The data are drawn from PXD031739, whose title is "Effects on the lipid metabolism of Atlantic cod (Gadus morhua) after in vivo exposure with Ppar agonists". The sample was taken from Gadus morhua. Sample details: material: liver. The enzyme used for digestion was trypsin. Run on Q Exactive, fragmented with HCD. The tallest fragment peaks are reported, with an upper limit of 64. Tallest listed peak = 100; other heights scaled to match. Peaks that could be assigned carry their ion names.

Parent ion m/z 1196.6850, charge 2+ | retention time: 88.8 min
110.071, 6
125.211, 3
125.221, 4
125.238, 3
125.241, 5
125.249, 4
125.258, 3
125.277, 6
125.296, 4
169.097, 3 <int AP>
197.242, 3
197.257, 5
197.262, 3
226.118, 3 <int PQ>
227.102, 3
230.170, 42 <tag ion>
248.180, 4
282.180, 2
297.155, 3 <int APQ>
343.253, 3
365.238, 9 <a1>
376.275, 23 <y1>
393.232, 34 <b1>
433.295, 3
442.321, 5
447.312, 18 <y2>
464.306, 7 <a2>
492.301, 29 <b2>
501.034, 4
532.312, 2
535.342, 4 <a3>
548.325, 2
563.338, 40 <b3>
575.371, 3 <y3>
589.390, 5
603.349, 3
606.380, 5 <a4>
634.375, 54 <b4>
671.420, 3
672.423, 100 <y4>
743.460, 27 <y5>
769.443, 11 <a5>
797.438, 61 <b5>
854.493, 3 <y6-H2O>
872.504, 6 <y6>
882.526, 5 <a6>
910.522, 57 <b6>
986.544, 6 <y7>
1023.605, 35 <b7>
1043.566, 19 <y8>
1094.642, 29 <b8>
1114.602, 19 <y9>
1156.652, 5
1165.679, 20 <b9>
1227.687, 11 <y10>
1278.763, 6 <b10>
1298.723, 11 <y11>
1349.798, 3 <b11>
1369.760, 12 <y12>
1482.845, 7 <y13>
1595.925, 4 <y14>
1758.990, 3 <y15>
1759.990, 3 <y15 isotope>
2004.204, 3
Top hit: [+229.1629]-YVAAYLLAALAGNEAPQAK[+229.1629], high, 99%
Calculated mass: 2391.3568 Da | Explained intensity: 88% | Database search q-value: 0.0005 | Protein match: Large ribosomal subunit protein P2 (A0A8C4ZT25) | Residues: 3-21 | Measured neutral mass: 2391.355 Da | Residues whose order the peaks leave open: none